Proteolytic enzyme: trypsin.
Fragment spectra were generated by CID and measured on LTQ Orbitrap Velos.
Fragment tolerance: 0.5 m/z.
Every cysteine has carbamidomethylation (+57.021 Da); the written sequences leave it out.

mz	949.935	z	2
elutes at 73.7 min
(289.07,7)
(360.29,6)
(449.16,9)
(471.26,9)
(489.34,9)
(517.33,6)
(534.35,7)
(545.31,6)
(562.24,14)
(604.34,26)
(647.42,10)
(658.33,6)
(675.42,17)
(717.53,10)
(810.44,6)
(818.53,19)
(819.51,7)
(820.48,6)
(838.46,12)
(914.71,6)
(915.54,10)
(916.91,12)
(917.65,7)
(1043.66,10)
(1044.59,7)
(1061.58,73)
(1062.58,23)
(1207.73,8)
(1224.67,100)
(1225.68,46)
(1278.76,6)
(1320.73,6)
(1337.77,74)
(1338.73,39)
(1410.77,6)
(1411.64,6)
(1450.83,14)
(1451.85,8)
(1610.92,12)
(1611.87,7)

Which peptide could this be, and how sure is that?
CGACILYENTIDEVNK (confident, 99%)

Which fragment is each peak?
{"289.07": "b3", "360.29": "y3", "449.16": "b4", "471.26": "y4-H2O", "489.34": "y4", "534.35": "a5", "545.31": "b5-NH3", "562.24": "b5", "604.34": "y5", "647.42": "a6", "658.33": "b6-NH3", "675.42": "b6", "717.53": "y6", "810.44": "a7", "818.53": "y7", "819.51": "y7 M+1", "838.46": "b7", "915.54": "y8-NH3", "1043.66": "y9-H2O", "1061.58": "y9", "1062.58": "y9 M+1", "1224.67": "y10", "1225.68": "y10 M+1", "1278.76": "b11-NH3", "1320.73": "y11-NH3", "1337.77": "y11", "1338.73": "y11 M+1", "1410.77": "b12", "1411.64": "b12 M+1", "1450.83": "y12", "1451.85": "y12 M+1", "1610.92": "y13", "1611.87": "y13 M+1"}

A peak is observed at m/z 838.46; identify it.
The peak at m/z 838.46 is assigned to b7, which represents the first 7 residues (CGACILY), charge 1+.

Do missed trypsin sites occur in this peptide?
Missed cleavages: none.

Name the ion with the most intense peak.
m/z: 1224.67 | Ion: y10 | Description: the last 10 residues (YENTIDEVNK), charge 1+